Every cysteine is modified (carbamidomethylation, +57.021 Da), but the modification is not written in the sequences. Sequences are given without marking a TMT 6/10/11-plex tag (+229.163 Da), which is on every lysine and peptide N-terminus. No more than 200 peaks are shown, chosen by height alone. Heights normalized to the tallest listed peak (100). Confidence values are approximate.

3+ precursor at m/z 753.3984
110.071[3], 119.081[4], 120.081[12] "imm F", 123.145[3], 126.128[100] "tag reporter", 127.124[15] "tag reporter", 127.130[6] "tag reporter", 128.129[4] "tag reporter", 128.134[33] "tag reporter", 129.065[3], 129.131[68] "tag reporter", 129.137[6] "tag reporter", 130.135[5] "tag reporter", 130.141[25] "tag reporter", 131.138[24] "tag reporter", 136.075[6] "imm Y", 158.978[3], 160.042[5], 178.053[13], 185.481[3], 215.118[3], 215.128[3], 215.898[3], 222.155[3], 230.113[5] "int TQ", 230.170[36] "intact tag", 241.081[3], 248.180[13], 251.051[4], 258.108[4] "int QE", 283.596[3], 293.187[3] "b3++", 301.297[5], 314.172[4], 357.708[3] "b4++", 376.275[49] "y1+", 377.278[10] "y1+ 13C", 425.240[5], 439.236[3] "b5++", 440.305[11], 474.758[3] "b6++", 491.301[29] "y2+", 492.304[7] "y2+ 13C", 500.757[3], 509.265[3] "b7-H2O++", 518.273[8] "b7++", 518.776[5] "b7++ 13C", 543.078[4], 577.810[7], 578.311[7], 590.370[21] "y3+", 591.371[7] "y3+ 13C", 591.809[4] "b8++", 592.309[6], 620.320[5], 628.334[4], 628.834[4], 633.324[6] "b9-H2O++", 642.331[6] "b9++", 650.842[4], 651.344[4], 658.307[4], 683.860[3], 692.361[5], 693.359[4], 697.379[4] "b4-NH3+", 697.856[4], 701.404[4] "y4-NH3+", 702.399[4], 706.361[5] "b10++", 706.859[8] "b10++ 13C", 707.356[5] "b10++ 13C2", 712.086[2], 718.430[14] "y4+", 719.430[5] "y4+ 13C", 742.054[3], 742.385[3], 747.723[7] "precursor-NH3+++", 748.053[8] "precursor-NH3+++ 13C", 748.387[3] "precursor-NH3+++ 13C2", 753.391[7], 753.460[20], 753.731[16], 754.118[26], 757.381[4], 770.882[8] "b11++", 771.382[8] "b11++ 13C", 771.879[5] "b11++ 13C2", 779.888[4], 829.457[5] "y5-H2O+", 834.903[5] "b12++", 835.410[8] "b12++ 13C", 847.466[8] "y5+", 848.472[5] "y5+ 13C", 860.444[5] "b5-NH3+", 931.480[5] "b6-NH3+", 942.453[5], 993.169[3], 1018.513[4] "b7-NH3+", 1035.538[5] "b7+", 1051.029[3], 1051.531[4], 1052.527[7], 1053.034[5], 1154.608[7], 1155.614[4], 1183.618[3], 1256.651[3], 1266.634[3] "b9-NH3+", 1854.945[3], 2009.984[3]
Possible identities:
1) AQREYASFTQEQVDK - near certain
PTMs: only the fixed ones | Calculated monoisotopic mass: 2257.1745 Da | Bonds covered: 12 of 14 | Measured neutral mass: 2257.173 Da

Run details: Protease used: trypsin.